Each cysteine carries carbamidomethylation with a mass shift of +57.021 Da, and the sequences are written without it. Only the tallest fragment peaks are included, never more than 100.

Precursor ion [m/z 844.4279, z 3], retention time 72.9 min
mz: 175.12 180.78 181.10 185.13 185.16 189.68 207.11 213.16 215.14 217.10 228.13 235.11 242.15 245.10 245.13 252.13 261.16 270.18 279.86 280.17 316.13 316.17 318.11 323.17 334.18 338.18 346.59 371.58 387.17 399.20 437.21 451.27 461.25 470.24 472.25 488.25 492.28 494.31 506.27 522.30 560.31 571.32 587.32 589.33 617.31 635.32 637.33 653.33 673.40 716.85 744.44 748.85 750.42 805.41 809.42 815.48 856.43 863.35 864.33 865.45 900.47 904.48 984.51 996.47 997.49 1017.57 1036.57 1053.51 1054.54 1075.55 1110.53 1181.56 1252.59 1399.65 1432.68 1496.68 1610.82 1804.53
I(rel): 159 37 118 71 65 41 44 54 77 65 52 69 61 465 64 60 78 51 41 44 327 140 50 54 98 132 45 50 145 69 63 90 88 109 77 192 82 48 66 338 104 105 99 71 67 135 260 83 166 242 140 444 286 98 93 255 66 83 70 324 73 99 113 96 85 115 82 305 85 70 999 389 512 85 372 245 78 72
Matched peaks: y1 175.12 | y2 338.18 | y3 451.27 | y4 522.30 | y5 637.33 | y6 750.42 | y7 865.45 | y8 996.47 | y9 1053.51 | y10 1110.53 | y11 1181.56 | y12 1252.59 | y13 1399.65 | y14 1496.68 | y14^2+ 748.85 | b2 235.11 | b3 334.18 | b6 653.33 | b8 809.42 | y14-64^2+ 716.85 | b2-18 217.10 | b3-18 316.17 | b6-18 635.32 | b9-18 904.48 | b10-18 1017.57 | a2 207.11 | AI internal 185.13 | AVG internal 228.13 | PM[Oxidation] internal 245.10 | VGL internal 270.18 | PM[Oxidation]A internal 316.13 | PM[Oxidation]AA internal 387.17
First choice: FSVFTAVGLLPM[Oxidation]AAGGMDIDAIYR, probability 99%
Modifications: oxidation on M12; Calculated monoisotopic mass: 2530.2600 Da; Explained intensity: 63%; Bond coverage: 18 of 23; Taxon: Pseudoramibacter alactolyticus

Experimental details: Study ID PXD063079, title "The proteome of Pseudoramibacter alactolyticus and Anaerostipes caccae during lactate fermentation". Species in the dataset: Anaerostipes caccae and Pseudoramibacter alactolyticus. Experimental condition: material: cells; time: mid-exponential phase. Proteolysis was carried out with trypsin. The mass spectrometer used was Q Exactive, with HCD as the fragmentation method.